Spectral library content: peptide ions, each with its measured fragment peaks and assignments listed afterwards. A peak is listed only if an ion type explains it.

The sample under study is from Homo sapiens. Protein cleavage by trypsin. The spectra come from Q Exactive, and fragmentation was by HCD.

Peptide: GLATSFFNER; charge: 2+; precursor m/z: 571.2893
207.11 0.06 "int(SF-28)"
216.10 0.03 "int(NE-28)"
235.11 0.03 "int(SF)"
242.15 0.24 "b(3)"
244.09 0.03 "int(NE)"
262.12 0.02 "int(FN)"
267.15 0.03 "int(FF-28)"
295.14 0.02 "int(FF)"
304.16 0.05 "y(2)"
325.18 0.05 "b(4)-18"
343.20 0.06 "b(4)"
401.18 0.08 "y(3)-17"
412.22 0.02 "b(5)-18"
418.21 0.17 "y(3)"
477.23 0.06 "y(8)-18^2"
548.25 0.03 "y(4)-17"
562.28 0.03 "parent-18^2"
565.27 0.53 "y(4)"
712.34 0.55 "y(5)"
781.37 0.04 "y(6)-18"
799.37 1.00 "y(6)"
882.41 0.06 "y(7)-18"
883.40 0.04 "y(7)-17"
900.42 0.82 "y(7)"
953.45 0.20 "y(8)-18"
971.46 0.74 "y(8)"
Match confidence: confident